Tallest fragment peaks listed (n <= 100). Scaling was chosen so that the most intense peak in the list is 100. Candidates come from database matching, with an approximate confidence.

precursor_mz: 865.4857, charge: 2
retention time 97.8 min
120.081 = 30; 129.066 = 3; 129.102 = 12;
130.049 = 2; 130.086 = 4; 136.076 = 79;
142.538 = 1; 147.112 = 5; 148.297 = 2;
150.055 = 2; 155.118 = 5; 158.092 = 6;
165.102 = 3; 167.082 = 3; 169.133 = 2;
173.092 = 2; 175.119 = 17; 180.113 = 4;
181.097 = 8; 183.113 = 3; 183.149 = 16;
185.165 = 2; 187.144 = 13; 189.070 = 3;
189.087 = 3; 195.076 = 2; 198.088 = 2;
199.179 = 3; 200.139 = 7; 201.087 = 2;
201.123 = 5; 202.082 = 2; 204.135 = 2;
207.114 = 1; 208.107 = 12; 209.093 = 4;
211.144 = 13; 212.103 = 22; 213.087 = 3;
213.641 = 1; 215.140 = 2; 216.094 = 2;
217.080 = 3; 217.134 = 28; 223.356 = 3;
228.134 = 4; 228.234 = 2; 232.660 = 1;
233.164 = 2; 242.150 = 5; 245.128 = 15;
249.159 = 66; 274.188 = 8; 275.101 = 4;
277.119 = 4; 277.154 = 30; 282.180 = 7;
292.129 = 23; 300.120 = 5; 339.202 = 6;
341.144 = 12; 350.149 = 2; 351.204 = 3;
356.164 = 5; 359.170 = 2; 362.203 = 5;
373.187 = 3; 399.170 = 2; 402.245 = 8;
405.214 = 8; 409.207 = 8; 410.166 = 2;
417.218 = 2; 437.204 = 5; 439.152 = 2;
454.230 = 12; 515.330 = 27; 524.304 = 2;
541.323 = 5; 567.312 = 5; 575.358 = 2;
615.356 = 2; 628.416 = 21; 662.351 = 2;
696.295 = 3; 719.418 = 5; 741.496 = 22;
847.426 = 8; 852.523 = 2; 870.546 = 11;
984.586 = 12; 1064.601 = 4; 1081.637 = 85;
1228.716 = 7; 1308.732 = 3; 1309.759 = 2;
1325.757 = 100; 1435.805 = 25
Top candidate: IYQPFPNELILQVR
Posterior probability: 0.99
Modifications: none
Calculated monoisotopic mass: 1728.9563 Da
Bond coverage: 12 of 13
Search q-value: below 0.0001
Protein's organism: Priestia megaterium
Observed mass: 1728.957 Da
Annotation: y(11) (1325.757) | y(9) (1081.637) | Y immonium (136.076) | a(2) (249.159) | b(2) (277.154) | F immonium (120.081) | internal PF-28 (217.134) | y(4) (515.330) | y(12)-18 (1435.805) | internal YQ (292.129) | y(6) (741.496) | internal PN (212.103) | y(5) (628.416) | y(1) (175.119) | internal PF (245.128) | internal PNE (341.144) | internal PNEL (454.230) | y(8) (984.586) | y(7) (870.546) | y(3) (402.245) | b(3) (405.214) | y(2) (274.188) | y(10) (1228.716) | internal QV-28 (200.139) | y(1)-17 (158.092) | internal LQ (242.150) | y(9)^2 (541.323) | internal PNELI (567.312) | internal QV (228.134) | y(9)-17 (1064.601) | y(11)-17 (1308.732) | internal QPF (373.187) | y(7)-18 (852.523) | internal FPN (359.170)

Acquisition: Species: Priestia megaterium NBRC 15308 = ATCC 14581. Protease used: trypsin. The instrument in this experiment was Q Exactive.